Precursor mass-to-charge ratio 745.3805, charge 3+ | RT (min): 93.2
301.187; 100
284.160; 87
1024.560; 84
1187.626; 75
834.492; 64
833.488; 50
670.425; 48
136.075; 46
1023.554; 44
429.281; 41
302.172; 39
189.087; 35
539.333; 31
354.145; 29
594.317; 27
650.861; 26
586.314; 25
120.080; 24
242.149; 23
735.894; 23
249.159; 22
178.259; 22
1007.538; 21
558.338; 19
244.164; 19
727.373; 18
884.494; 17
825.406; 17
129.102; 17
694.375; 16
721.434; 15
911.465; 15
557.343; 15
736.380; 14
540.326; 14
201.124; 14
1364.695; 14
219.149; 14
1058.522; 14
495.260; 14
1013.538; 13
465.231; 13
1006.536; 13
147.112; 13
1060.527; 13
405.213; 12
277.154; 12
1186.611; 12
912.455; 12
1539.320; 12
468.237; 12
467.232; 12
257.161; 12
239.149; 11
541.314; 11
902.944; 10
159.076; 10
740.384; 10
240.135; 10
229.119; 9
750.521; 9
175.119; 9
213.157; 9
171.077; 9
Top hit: SAADKIPGGNFYEYLINHPK
Probability correct: 0.99
Mods: none | Theoretical neutral mass: 2233.1168 Da | Share of listed intensity explained: 17% | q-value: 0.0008 | Precursor neutral mass: 2233.120 Da | Residues the ladder does not order: S1-A2, A3-I6, P7-G8, G9-N10, N17-H18
Matched peaks: y1+ +K = 147.112; y2+ +P = 244.164; y4+ +NH = 495.260; y6+ +LI = 721.434; y7+ +Y = 884.494; y8+ +E = 1013.538; b2+ +SA = 159.076; b6+ = 586.314; b8+ +PG = 740.384; b10+ +GN = 911.465; b11+ +F = 1058.522; y1-H2O+ = 129.102; imm. F = 120.080; imm. Y = 136.075

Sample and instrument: Experimental condition: organism: Saccharomyces cerevisiae. Protease used: trypsin. Spectra were acquired by HCD fragmentation.